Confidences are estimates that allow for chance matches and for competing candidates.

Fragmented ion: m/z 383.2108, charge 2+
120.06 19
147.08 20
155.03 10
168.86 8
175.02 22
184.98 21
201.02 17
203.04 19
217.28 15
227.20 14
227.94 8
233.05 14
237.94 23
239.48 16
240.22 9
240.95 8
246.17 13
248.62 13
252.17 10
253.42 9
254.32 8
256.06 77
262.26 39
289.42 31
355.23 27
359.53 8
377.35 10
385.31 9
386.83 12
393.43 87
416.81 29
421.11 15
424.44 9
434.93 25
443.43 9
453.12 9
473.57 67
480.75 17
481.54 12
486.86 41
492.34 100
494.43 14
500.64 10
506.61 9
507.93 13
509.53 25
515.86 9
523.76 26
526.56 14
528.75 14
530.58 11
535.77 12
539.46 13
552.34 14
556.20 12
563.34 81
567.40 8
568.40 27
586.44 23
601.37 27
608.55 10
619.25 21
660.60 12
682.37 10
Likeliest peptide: DSAVFVK
Probability correct: 0.99
Mods: none | Formula: C35H56N8O11 | Monoisotopic mass: 764.4069 Da | Precursor error: +0.3 ppm | Explained intensity: 29% | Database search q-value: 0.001 | Taxon: Mus musculus | Precursor neutral mass: 764.407 Da
What each peak is: y4 (492.34); y5 (563.34); b3-H2O (256.06); a2 (175.02); b6 (619.25); b2-H2O (184.98); y1 (147.08); b2 (203.04); immonium F (120.06); y2 (246.17)

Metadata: The sample was prepared from Mus musculus. The study asks how disrupting RAS binding to the PI3K p110α subunit (Pik3ca RBD mutant) changes macrophage function during inflammation. Label-free secretome proteomics compared bone marrow-derived macrophages from wild-type and RBD-mutant mice, unstimulated or phagocytosing apoptotic LKR10 cells, with apoptotic LKR10 cells alone as a control. There were three biological replicates per group, each run in technical duplicate. Sample details: material: culture supernatant (secretome). Digest: trypsin. Which instrument? Q Exactive. Fragment masses are of low resolution, good to about 0.5 m/z.